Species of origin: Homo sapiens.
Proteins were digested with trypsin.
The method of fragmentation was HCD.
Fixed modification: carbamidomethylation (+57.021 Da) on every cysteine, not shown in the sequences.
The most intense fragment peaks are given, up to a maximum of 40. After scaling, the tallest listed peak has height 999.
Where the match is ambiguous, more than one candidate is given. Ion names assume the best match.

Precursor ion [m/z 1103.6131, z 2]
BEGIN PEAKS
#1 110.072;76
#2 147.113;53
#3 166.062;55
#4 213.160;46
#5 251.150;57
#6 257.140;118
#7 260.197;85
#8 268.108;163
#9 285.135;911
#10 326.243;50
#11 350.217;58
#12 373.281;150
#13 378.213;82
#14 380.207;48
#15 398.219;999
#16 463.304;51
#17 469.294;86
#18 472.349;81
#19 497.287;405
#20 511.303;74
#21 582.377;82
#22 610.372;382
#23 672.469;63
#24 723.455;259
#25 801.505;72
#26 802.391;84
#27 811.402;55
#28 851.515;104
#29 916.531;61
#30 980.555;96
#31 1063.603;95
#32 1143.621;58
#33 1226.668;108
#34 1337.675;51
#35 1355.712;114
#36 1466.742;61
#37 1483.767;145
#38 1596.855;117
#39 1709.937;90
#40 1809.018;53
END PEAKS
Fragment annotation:
147.113  y1 +K
260.197  y2 +L
373.281  y3 +L
472.349  y4 +V
672.469  y6 +SL
801.505  y7 +E
916.531  y8 +D
1063.603  y9 +F
1226.668  y10 +Y
1355.712  y11 +E
1483.767  y12 +Q
1596.855  y13 +L
1709.937  y14 +L
1809.018  y15 +V
285.135  b2 +FH
398.219  b3 +L
497.287  b4 +V
610.372  b5 +L
723.455  b6 +L
851.515  b7 +Q
980.555  b8 +E
1143.621  b9 +Y
811.402  b13^2
1466.742  y12-17
380.207  b3-18
802.391  b13-18^2
257.140  a2
469.294  a4
582.377  a5
213.160  internal-LV
251.150  internal-HL
326.243  internal-LVL
350.217  internal-HLV
463.304  internal-HLVL
110.072  immonium H
Ranking:
1. FHLVLLQEYFDESLVLLK (99%)
Modified residues: none; Theoretical neutral mass: 2205.2085 Da; Mass error: +1.4 ppm; Explained intensity: 93%; Source protein: Galactosylceramide sulfotransferase (GAL3ST1, Q99999); Location: 246-263; Order not fixed by the main ion series: F1-H2